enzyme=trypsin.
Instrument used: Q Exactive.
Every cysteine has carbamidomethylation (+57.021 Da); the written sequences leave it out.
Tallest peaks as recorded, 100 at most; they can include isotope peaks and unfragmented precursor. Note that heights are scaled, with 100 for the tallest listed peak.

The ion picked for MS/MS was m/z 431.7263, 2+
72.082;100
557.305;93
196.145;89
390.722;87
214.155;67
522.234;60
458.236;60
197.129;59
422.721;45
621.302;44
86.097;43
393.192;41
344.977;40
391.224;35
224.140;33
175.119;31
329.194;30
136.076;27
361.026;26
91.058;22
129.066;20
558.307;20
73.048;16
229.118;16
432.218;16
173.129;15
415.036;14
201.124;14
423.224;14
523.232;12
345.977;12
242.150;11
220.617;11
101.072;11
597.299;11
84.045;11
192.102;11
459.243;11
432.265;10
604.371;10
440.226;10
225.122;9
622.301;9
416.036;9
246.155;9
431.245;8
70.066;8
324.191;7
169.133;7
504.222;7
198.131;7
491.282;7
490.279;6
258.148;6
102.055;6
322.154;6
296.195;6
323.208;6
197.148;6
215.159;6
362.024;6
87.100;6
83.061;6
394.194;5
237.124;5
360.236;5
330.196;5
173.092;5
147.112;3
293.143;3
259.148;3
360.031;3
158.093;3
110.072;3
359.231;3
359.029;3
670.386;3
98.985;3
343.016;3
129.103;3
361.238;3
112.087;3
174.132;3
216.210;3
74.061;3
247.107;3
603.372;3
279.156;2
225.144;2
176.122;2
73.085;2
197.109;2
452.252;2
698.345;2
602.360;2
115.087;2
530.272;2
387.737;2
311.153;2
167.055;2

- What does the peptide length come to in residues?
  Residue count: 7.

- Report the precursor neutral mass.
  By the relation M = (m/z − 1.00728) × 2, M is 861.438 Da.

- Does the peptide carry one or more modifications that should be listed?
  Yes, it carries oxidation on M6.

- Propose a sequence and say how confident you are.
  QIVEAM(ox)R
Chance of being right: 0.99

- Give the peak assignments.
  72.082  Imm-V
73.085  Imm-V 13C
84.045  Imm-E-H2O
86.097  Imm-L/I
87.100  Imm-L/I 13C
101.072  a1+
102.055  Imm-E
112.087  Imm-R-NH3
158.093  y1-NH3+
175.119  y1+
176.122  y1+ 13C
214.155  a2+
215.159  a2+ 13C
224.140  b2-H2O+
225.122  b2-NH3+
225.144  b2-H2O+ 13C
242.150  b2+
279.156  y5-CH4SO++
311.153  y5++
322.154  y2+
323.208  b3-H2O+
324.191  b3-NH3+
329.194  y3-CH4SO+
330.196  y3-CH4SO+ 13C
393.192  y3+
394.194  y3+ 13C
422.721  prec-H2O++
423.224  prec-H2O++ 13C
452.252  b4-H2O+
458.236  y4-CH4SO+
459.243  y4-CH4SO+ 13C
504.222  y4-H2O+
522.234  y4+
557.305  y5-CH4SO+
558.307  y5-CH4SO+ 13C
621.302  y5+
622.301  y5+ 13C
670.386  y6-CH4SO+

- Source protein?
  Cytochrome bc1 complex cytochrome c subunit (qcrC, Q0RFJ2), residues 228 to 234.

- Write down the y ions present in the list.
  y1, y2, y3, y4 and y5.

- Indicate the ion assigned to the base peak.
  The m/z 72.082 peak is Imm-V, meaning the immonium ion of valine.

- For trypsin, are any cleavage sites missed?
  No, none.